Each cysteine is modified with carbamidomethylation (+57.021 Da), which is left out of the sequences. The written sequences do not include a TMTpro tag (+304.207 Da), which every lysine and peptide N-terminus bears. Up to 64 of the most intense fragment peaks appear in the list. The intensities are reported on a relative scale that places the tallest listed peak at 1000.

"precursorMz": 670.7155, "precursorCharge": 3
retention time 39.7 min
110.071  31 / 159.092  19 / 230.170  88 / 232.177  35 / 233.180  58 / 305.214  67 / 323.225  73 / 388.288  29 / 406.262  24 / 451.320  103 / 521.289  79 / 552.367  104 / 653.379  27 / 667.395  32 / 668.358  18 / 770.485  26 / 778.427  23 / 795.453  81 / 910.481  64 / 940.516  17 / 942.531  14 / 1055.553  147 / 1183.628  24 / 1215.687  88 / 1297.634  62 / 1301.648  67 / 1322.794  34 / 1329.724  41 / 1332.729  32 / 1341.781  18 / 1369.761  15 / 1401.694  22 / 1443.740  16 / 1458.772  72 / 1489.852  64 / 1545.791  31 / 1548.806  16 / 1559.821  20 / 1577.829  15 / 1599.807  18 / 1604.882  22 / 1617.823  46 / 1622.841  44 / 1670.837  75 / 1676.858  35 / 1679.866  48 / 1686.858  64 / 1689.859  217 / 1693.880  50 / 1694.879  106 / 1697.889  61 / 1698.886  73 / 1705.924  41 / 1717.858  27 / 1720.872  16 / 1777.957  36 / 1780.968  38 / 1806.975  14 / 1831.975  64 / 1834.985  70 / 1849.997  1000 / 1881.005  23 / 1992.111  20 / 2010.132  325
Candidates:
  TDFKDQDTK | secure, 99%
PTMs: only the fixed ones
Precursor error: -0.2 ppm
Share of listed intensity explained: 27%
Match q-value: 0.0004
From protein: E3 ubiquitin-protein ligase listerin (Ltn1, F1M9Q3)
Position in protein: 1016-1024
Order taken from the database: none
Explained peaks:
110.071  31 <none> / 159.092  19 <none> / 230.170  88 <none> / 232.177  35 <none> / 233.180  58 <none> / 305.214  67 <tag ion> / 323.225  73 <none> / 388.288  29 <none> / 406.262  24 <b1> / 451.320  103 <y1> / 521.289  79 <b2> / 552.367  104 <y2> / 653.379  27 <none> / 667.395  32 <y3> / 668.358  18 <b3> / 770.485  26 <none> / 778.427  23 <y4-NH3> / 795.453  81 <y4> / 910.481  64 <y5> / 940.516  17 <none> / 942.531  14 <none> / 1055.553  147 <none> / 1183.628  24 <none> / 1215.687  88 <b5> / 1297.634  62 <none> / 1301.648  67 <none> / 1322.794  34 <none> / 1329.724  41 <none> / 1332.729  32 <none> / 1341.781  18 <none> / 1369.761  15 <none> / 1401.694  22 <none> / 1443.740  16 <none> / 1458.772  72 <b7> / 1489.852  64 <y7> / 1545.791  31 <none> / 1548.806  16 <none> / 1559.821  20 <b8> / 1577.829  15 <none> / 1599.807  18 <none> / 1604.882  22 <y8> / 1617.823  46 <none> / 1622.841  44 <none> / 1670.837  75 <none> / 1676.858  35 <none> / 1679.866  48 <none> / 1686.858  64 <none> / 1689.859  217 <none> / 1693.880  50 <none> / 1694.879  106 <none> / 1697.889  61 <none> / 1698.886  73 <none> / 1705.924  41 <none> / 1717.858  27 <none> / 1720.872  16 <none> / 1777.957  36 <none> / 1780.968  38 <none> / 1806.975  14 <none> / 1831.975  64 <none> / 1834.985  70 <none> / 1849.997  1000 <none> / 1881.005  23 <none> / 1992.111  20 <none> / 2010.132  325 <precursor>

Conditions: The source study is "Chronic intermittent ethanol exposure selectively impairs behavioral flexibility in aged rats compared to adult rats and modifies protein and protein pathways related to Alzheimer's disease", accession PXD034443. The sample was prepared from Rattus norvegicus. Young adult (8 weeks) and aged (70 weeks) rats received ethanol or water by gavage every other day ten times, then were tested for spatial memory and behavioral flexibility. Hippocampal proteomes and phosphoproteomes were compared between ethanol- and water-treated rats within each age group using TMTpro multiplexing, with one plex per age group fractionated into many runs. Experimental condition: material: hippocampus; time: aged (70 weeks old at start); tmt mix: ethanol gavage and water gavage rats; fraction: 2. Protein cleavage by trypsin. Acquisition instrument: Q Exactive HF.